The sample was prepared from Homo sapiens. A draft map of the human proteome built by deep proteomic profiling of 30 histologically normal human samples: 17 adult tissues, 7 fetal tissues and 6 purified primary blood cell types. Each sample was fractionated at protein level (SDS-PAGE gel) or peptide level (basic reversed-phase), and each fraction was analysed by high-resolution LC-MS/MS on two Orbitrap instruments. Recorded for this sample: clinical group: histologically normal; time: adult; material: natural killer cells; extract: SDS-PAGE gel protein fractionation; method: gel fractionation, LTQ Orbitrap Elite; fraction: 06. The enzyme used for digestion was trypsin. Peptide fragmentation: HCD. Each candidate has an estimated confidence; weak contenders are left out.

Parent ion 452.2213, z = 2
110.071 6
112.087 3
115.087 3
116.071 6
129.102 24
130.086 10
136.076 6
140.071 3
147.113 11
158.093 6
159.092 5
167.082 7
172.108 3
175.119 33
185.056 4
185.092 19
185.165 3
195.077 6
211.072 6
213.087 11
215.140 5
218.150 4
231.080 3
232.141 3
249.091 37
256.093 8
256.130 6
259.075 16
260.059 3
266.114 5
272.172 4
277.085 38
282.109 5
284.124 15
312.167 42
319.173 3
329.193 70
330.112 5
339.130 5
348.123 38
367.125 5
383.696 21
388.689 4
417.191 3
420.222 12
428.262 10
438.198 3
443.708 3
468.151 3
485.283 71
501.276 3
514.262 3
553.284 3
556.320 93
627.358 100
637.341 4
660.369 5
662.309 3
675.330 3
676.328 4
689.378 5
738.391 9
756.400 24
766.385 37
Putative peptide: M[Oxidation]EAAGVPGR - 0.99
Chemical formula: C36H62N12O13S
Error: +0.1 ppm
Order not fixed by the main ion series: none
What each peak is:
112.087	Imm-R-17
158.093	y1-17
175.119	y1
213.087	b2-64
232.141	y2
249.091	a2
259.075	b2-18
277.085	b2
284.124	b3-64
312.167	y3-17
329.193	y3
330.112	b3-18
348.123	b3
420.222	parent-64^2
428.262	y4
443.708	parent-17^2
485.283	y5
556.320	y6
627.358	y7
738.391	y8-18
756.400	y8